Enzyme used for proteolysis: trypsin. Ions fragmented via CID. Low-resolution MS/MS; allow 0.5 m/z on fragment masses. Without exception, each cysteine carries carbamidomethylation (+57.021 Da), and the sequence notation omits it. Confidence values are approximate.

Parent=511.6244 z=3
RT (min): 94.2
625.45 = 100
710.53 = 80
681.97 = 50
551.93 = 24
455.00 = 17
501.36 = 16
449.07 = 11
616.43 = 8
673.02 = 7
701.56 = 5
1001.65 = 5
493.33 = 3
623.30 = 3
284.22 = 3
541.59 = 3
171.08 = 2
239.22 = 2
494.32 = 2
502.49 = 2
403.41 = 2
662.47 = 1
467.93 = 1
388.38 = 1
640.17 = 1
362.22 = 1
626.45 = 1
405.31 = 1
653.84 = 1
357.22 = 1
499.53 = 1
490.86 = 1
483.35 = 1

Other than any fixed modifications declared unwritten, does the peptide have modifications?
Yes, this peptide carries a heavy SILAC label on K13.

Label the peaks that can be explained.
{"y8": 1001.65, "y9++": 551.93, "y10++": 625.45, "y11++": 681.97, "y11+++": 455.00, "y12++": 710.53, "b3": 284.22, "y10-H2O++": 616.43, "y11-H2O++": 673.02, "y11-H2O+++": 449.07, "y12-H2O++": 701.56}

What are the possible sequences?
  LGIFTPELEQLHK[Label:13C(6)15N(2)] (99%)

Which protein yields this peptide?
Glucokinase (glk, A0A0H3K8S3), residues 17 to 29.